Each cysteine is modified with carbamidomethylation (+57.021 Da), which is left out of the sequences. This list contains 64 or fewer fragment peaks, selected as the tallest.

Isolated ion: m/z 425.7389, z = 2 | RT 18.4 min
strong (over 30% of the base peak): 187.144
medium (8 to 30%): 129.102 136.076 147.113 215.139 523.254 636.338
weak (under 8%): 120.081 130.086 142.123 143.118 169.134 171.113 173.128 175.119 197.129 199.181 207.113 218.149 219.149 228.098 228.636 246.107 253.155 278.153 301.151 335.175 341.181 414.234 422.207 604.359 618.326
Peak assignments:
y(1)+: 147.113
y(2)+: 278.153
y(3)+: 335.175
y(4)+: 422.207
y(5)+: 523.254
y(6)+: 636.338
b(2)+: 215.139
y(1)-H2O+: 129.102
y(1)-NH3+: 130.086
y(6)-H2O+: 618.326
b(2)-H2O+: 197.129
a(2)+: 187.144
int TSG-H2O: 228.098
int TSG: 246.107
Interpretation: TIITSGMK
Posterior probability: 99%
Modified residues: none
Elemental formula: C36H67N9O12S
Bond coverage: 6 of 7
Neutral mass: 849.463 Da

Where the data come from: The enzyme used for digestion was trypsin. Mass spectrometer: Q Exactive HF. Fragmentation method: HCD.